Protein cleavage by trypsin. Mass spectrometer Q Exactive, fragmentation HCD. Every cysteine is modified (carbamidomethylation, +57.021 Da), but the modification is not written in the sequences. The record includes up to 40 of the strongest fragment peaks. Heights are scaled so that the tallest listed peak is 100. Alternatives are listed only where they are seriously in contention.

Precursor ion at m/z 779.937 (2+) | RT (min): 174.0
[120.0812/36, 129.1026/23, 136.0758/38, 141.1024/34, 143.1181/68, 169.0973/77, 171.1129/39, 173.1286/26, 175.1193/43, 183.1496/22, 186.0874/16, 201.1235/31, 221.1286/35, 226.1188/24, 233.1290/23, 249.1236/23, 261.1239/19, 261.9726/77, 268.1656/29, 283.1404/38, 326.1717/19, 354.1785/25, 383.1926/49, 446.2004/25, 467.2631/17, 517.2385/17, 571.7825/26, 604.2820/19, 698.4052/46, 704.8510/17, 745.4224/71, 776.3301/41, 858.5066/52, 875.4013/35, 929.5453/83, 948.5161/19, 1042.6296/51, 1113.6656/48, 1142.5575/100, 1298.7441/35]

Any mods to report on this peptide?
No, none to report.

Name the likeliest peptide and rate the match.
  YPGQALALGEVALTR, 99%

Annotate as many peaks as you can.
136.0758 is imm Y, 175.1193 is y1, 233.1290 is a2, 261.1239 is b2, 283.1404 is PGQ internal, 354.1785 is PGQA internal, 446.2004 is b4, 467.2631 is PGQAL internal, 517.2385 is b5, 698.4052 is y14²⁺, 745.4224 is y7, 858.5066 is y8, 929.5453 is y9, 1042.6296 is y10, 1113.6656 is y11, 1298.7441 is y13

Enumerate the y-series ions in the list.
y1, y7, y8, y9, y10, y11, y13 and y14.

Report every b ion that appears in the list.
b2, b4 and b5.

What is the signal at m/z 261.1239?
m/z 261.1239 = b2; the first 2 residues (YP), charge 1+.

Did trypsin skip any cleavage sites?
No missed cleavages.